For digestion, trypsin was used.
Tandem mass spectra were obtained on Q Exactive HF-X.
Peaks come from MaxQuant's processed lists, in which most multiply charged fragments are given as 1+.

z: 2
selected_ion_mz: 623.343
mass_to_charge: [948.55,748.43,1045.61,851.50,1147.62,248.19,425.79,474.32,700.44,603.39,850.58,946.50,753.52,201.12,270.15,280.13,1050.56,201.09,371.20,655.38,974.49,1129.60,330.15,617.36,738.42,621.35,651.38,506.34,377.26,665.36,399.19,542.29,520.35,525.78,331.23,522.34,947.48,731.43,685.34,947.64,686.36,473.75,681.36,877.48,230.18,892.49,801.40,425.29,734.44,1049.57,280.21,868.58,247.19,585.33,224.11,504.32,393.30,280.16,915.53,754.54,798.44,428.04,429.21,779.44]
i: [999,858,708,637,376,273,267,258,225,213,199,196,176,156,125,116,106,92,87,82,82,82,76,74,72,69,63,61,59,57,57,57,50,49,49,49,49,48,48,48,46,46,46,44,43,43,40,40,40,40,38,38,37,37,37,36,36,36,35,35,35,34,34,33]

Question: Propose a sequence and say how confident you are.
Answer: EAPPPVLLT[Phospho]PK[Label:2H(4)] (0.99)

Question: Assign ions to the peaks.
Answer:
248.19: y2
429.21: y3
542.29: y4
655.38: y5
851.50: y7
948.55: y8
1045.61: y9
201.09: b2
230.18: y2-H2O
331.23: y3-H3PO4
753.52: y7-H3PO4
377.26: y7-H3PO4²⁺
850.58: y8-H3PO4
425.79: y8-H3PO4²⁺
474.32: y9-H3PO4²⁺
280.13: b3-H2O
270.15: a3
504.32: internal PPPVL
520.35: internal PPVLL